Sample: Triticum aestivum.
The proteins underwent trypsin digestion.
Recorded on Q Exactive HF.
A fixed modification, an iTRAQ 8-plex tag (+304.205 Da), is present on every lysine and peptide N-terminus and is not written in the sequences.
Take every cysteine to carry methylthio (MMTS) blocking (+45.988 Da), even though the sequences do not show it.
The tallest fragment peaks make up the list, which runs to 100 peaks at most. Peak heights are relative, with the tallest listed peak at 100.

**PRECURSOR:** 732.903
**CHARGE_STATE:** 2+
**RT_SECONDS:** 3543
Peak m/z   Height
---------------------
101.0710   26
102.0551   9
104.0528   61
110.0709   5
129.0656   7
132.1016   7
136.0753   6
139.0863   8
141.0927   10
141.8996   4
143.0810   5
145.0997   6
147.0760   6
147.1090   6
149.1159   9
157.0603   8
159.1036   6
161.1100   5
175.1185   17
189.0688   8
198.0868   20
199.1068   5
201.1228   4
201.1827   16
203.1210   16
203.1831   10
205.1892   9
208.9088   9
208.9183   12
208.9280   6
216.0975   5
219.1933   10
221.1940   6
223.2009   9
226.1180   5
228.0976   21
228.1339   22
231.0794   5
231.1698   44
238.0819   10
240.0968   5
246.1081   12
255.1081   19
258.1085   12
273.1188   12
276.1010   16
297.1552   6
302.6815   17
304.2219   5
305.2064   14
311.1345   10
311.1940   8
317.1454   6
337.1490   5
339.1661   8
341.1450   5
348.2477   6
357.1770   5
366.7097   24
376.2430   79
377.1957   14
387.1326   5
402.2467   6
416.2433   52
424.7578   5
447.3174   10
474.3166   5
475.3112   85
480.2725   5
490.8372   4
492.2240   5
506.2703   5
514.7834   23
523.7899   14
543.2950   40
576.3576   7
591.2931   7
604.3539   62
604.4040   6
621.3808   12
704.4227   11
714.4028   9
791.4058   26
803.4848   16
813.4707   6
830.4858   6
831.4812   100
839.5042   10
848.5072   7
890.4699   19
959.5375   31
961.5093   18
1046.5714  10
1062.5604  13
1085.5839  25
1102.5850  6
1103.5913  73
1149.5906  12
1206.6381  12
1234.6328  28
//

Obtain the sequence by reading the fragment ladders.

From precursor m/z 732.903 and charge 2+, the neutral mass comes to 1463.791 Da.

y ladder, read from the C-terminal end, beginning with water plus a proton (19.018):
y1 132.1016: +113.0838 = L/I
y2 231.1698: +99.0682 = V
y(n) 506.2703: +275.1005 = tentatively M(+15.99) + Q, order unknown
From the last y ion up to MH+: 958.53 = unidentified residues

In the b series, reading runs from the N-terminus and begins at a proton (1.007):
b1 376.2430: +375.2357 = A with the terminal +304.21
b2 475.3112: +99.0682 = V
b3 604.3539: +129.0427 = E
b5 831.4812: +227.1273 = tentatively A + R, or L/I + N, or Q + V, order unknown
b6 959.5375: +128.0563 = Q
b7 1046.5714: +87.0339 = S
b8 1103.5913: +57.0199 = G
b9 1234.6328: +131.0415 = M
Going from the last b ion to the whole peptide (MH+ minus water): 212.16 = tentatively L/I + V, order unknown

The steps fix AVE(227.1273 Da)QSGMVL, where a mass stands for residues that they leave open. I and L are not distinguished.

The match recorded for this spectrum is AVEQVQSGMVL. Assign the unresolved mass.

QV accounts for the 227.1273 gap (calc. 227.127).
Total: 1463.796 Da calculated, 1463.791 Da from the precursor.

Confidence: 0.99
Peak assignments: {"y1": 132.1016, "y2": 231.1698, "y5": 506.2703, "b1": 376.2430, "b2": 475.3112, "b3": 604.3539, "b5": 831.4812, "b6": 959.5375, "b7": 1046.5714, "b8": 1103.5913, "b9": 1234.6328, "b4-H2O": 714.4028, "b5-H2O": 813.4707, "b8-H2O": 1085.5839, "a1": 348.2477, "a2": 447.3174, "a3": 576.3576, "a5": 803.4848, "a9": 1206.6381, "internal-GM": 189.0688, "internal-QS-H2O": 198.0868, "internal-QS": 216.0975, "internal-QV": 228.1339, "internal-EQ-H2O": 240.0968, "internal-QSG-H2O": 255.1081, "internal-EQ": 258.1085, "internal-QSG": 273.1188, "internal-SGM": 276.1010, "internal-VEQ-H2O": 339.1661, "internal-VEQ": 357.1770, "imm(Q)": 101.0710, "imm(E)": 102.0551, "imm(M)": 104.0528}